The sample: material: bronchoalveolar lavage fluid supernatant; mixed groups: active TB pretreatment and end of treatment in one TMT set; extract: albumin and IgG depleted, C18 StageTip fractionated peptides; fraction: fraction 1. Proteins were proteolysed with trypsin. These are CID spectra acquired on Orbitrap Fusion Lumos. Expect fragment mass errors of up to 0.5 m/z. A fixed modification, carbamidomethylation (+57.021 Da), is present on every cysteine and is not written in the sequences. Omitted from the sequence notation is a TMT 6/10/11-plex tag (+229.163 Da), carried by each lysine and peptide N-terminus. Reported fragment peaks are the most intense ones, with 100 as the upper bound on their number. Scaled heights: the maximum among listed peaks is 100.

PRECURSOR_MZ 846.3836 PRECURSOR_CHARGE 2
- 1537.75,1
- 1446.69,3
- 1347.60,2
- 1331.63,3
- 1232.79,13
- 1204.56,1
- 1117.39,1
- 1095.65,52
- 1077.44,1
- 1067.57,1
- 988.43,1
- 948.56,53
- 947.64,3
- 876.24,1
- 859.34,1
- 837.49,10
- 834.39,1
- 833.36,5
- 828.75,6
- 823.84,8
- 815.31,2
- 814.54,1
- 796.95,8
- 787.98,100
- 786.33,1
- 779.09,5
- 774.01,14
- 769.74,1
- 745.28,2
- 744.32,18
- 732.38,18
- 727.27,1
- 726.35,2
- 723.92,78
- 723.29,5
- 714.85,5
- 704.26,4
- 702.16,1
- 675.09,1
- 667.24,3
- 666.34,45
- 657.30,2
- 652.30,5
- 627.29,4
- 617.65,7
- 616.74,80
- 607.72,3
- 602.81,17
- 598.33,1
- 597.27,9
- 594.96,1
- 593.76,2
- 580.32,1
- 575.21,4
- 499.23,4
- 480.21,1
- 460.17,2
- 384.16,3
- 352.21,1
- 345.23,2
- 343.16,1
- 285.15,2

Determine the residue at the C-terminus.
Valine, i.e. V.

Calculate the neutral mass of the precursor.
First m/z − 1.00728, then × 2: 1690.753 Da.

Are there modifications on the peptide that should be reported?
The answer is no.

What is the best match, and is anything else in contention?
DTEEEDFHVDQV
Assignment confidence: 99%

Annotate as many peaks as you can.
575.21 is b(3), 597.27 is y(5), 598.33 is y(5) M+1, 616.74 is b(8)++, 666.34 is b(9)++, 704.26 is b(4), 723.92 is b(10)++, 744.32 is y(6), 745.28 is y(6) M+1, 787.98 is b(11)++, 815.31 is b(5)-H2O, 833.36 is b(5), 834.39 is b(5) M+1, 837.49 is precursor-H2O++, 948.56 is b(6), 1095.65 is b(7), 1232.79 is b(8), 1331.63 is b(9), 1446.69 is b(10)

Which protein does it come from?
Alpha-1-antitrypsin (SERPINA1, P01009), residues 226 to 237.